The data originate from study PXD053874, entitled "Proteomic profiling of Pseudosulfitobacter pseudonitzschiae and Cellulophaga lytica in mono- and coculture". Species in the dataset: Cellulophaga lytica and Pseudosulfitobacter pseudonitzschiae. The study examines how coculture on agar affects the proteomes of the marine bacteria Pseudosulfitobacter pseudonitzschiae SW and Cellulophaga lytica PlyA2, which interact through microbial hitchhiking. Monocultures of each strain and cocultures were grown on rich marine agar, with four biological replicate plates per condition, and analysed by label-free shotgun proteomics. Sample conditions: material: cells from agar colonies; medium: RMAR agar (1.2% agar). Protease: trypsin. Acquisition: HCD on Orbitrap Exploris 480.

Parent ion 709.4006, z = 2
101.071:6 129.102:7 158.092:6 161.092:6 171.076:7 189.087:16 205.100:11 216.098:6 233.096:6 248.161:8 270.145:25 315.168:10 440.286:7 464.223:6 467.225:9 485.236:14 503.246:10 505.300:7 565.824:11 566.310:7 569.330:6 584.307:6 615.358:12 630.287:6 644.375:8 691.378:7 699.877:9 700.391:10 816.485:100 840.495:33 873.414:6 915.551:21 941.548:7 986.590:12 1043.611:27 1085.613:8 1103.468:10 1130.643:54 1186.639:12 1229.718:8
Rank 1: STVSGAVPTLKETK (firm, 99%)
Modified residues: none; Formula: C61H108N16O22; Monoisotopic mass: 1416.7824 Da; Cleavages seen: 8 of 13; Protein: Methionine--tRNA ligase (metG, F0RBD4); Residues: 180-193; Species: Cellulophaga lytica; Measured neutral mass: 1416.787 Da; Residues whose order the peaks leave open: S1-T2, P8-L10, K11-E12, T13-K14
Peak identities:
ion	m/z
y7	816.485
y11	1130.643
y10	1043.611
b3-H2O	270.145
y8	915.551
b2	189.087
b6-H2O	485.236
y12++	615.358
y9	986.590
y11++	565.824
int(VSGA)	315.168
p-H2O++	700.391
b6	503.246
y12	1229.718
y2	248.161
y4	505.300
b2-H2O	171.076
int(PTLK)	440.286
y1-H2O	129.102
b7-H2O	584.307
int(SGA)	216.098
a2	161.092
int(PTLKE)	569.330